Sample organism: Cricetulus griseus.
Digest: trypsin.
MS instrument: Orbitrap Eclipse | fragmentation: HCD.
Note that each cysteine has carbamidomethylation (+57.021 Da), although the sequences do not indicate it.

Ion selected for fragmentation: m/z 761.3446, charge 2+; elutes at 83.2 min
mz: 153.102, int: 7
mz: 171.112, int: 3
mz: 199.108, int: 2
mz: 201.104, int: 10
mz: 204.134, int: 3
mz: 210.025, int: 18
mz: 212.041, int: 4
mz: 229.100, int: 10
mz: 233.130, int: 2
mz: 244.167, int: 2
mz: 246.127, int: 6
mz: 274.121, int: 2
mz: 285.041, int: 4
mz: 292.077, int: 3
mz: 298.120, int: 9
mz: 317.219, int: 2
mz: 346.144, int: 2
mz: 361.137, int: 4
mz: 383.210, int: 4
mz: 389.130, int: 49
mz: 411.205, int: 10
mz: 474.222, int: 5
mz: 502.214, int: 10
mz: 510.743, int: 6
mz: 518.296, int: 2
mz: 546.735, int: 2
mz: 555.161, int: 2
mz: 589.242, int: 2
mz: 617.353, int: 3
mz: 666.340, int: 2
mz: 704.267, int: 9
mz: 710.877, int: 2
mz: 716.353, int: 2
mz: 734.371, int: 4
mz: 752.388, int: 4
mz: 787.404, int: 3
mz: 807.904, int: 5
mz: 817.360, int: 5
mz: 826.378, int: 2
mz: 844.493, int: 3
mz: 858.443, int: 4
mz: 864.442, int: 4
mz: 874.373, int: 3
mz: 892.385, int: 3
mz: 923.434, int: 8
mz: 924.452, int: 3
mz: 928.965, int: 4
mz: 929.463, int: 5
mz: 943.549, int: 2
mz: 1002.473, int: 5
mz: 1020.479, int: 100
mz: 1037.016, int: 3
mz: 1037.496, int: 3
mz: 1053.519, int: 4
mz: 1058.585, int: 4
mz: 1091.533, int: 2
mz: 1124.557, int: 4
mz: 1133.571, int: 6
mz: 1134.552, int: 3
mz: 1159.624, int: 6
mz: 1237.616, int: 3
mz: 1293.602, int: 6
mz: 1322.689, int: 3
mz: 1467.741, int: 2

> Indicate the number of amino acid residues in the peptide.
The peptide is 13 residues long.

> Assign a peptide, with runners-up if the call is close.
PMCIPPCYADLGK
Confidence in the match: 0.99

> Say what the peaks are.
y9	1020.479
b3	389.130
a2	201.104
b4	502.214
b2	229.100
PPCYAD internal	704.267
y8	923.434
y9(2+)	510.743
y10	1133.571
CI-CO internal	246.127
y11	1293.602
a4	474.222
y9-H2O	1002.473
a3	361.137
y2	204.134
LG internal	171.112
MC internal	292.077
CI internal	274.121
y6	666.340
y3	317.219
y7	826.378
PPCYA internal	589.242

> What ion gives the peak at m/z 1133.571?
The ion observed at m/z 1133.571 is y10. It represents the last 10 residues (IPPCYADLGK), charge 1+.

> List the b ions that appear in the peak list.
b2, b3 and b4.